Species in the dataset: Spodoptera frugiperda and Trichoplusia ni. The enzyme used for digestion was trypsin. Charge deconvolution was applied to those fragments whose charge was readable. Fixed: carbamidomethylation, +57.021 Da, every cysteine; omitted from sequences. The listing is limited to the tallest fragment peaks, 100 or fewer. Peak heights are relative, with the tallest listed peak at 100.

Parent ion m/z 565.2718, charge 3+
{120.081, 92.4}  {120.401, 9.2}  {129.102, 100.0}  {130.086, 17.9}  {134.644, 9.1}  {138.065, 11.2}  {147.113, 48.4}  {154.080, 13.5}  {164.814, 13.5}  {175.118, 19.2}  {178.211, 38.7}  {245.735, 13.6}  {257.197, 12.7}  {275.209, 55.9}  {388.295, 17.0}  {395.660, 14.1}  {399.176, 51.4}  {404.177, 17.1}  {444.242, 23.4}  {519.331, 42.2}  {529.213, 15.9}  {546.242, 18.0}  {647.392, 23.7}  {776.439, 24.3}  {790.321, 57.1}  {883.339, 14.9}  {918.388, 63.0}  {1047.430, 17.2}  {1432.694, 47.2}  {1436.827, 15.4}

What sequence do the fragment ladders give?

For the precursor at m/z 565.2718 in charge state 3+, the neutral mass is 1692.794 Da.

y series from the C-terminal end, starting value H2O + H+ (19.018):
y1 147.113: +128.095 = K
y2 275.209: +128.096 = K
y3 388.295: +113.086 = L/I
y4 519.331: +131.036 = M
y5 647.392: +128.061 = Q
y6 776.439: +129.047 = E
y? 1432.694: +656.255 = a gap of unknown composition
The last y ion falls 261.11 short of MH+, which corresponds to possibly F + N

For the b series, read from the N-terminus and start from a proton (1.007):
b? 399.176: +398.169 = a gap of unknown composition
b? 546.242: +147.066 = F
b? 790.321: +244.079 = possibly D + E, or M(+15.99) + P
b? 918.388: +128.067 = Q
b? 1047.430: +129.042 = E

Given the precursor mass, the b ion at 399.176 and the y ion at 1432.694 break bonds that are 137.06 apart: H

These singly charged ions give only part of the sequence: (261.11 Da)HF(244.079 Da)QEQMLKK. Any L could be I.

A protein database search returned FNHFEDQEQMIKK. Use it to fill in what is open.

FN weighs 261.111, for the gap of 261.11.
ED weighs 244.070, for the gap of 244.079.
Its calculated mass is 1692.793 Da, and the precursor gives 1692.794.

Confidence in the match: 99%
Labelled peaks: imm F = 120.081 | y1-H2O = 129.102 | y1-NH3 = 130.086 | y1 = 147.113 | y2-H2O = 257.197 | y2 = 275.209 | y3 = 388.295 | b6++ = 395.660 | b3 = 399.176 | y7-NH3++ = 444.242 | y4 = 519.331 | b4-NH3 = 529.213 | b4 = 546.242 | y5 = 647.392 | y6 = 776.439 | b6 = 790.321 | b7 = 918.388 | b8 = 1047.430 | y11 = 1432.694